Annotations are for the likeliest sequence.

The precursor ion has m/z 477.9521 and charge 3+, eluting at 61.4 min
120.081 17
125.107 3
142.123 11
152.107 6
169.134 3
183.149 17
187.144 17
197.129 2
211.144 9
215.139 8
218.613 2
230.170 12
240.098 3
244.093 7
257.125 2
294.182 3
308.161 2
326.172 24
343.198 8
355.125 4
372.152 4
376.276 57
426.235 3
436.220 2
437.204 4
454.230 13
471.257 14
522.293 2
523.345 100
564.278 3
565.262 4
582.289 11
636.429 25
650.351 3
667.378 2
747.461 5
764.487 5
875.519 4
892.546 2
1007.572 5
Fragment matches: 376.276 (y1), 523.345 (y2), 636.429 (y3), 764.487 (y4), 892.546 (y5), 1007.572 (y6), 215.139 (b2), 747.461 (y4-NH3), 875.519 (y5-NH3), 197.129 (b2-H2O), 294.182 (b3-H2O), 522.293 (b5-H2O), 650.351 (b6-H2O), 187.144 (a2), 183.149 (PL-CO internal), 211.144 (PL internal), 244.093 (DQ internal), 257.125 (QQ internal), 326.172 (PLD internal), 372.152 (DQQ internal), 454.230 (PLDQ internal), 582.289 (PLDQQ internal), 120.081 (Imm-F), 230.170 (cleaved tag)
Top candidate: LTPLDQQLFK[TMT6plex]
Reliability: 99%
Modified residues: a TMT 6/10/11-plex tag on K10
Formula: C64[13C]4H111N14[15N]O18
Monoisotopic mass: 1430.8336 Da
Explained intensity: 83%
Bond coverage: 7 of 9
Protein match: Glycine N-acyltransferase-like protein Keg1 (Keg1, Q9DCY0)
Organism: Mus musculus
Neutral mass: 1430.834 Da
Residues whose order the peaks leave open: L1-T2, P3-L4

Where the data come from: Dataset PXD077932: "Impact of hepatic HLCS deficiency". Organism(s): Mus musculus. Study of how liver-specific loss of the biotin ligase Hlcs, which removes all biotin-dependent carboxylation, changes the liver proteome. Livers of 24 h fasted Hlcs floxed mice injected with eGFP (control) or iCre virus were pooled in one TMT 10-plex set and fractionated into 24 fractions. Conditions of this sample: run type: fraction series; material: liver; genotype: Hlcs floxed; time: 24 h fasted; tmt mix: eGFP-injected control and iCre-injected Hlcs liver knockout; fraction: 3. Protein cleavage by trypsin. Spectra from Orbitrap Fusion Lumos, fragmentation method HCD.